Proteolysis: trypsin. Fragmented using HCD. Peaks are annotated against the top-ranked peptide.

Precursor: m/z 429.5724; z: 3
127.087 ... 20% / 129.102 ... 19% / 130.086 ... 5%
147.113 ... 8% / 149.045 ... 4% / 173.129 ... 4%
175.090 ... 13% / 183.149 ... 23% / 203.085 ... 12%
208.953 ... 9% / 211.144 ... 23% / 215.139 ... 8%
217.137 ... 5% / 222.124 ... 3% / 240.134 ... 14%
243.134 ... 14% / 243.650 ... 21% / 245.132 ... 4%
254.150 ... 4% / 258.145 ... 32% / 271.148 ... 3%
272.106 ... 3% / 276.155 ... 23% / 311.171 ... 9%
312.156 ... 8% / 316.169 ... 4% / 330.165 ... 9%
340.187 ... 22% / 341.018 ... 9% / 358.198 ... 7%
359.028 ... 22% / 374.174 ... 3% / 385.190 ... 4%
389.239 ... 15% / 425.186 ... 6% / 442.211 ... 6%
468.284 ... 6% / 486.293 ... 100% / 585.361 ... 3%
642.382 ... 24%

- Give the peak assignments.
  129.10 = y1-H2O; 130.09 = y1-NH3; 147.11 = y1; 175.09 = a2; 183.15 = internal PL-CO; 203.09 = b2; 211.14 = internal PL; 215.14 = internal LE-CO; 217.14 = internal ML-CO; 243.13 = internal LE; 243.65 = y4++; 245.13 = internal ML; 254.15 = internal GVP; 258.15 = y2-H2O; 276.16 = y2; 312.16 = internal LES-H2O; 316.17 = b3; 330.17 = internal LES; 340.19 = internal PLE; 374.17 = internal MLE; 389.24 = y3; 468.28 = y4-H2O; 486.29 = y4; 585.36 = y5; 642.38 = y6

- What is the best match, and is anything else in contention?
  AMLESIGVPLEK
How sure: 99%

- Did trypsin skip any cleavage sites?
  Count: 0.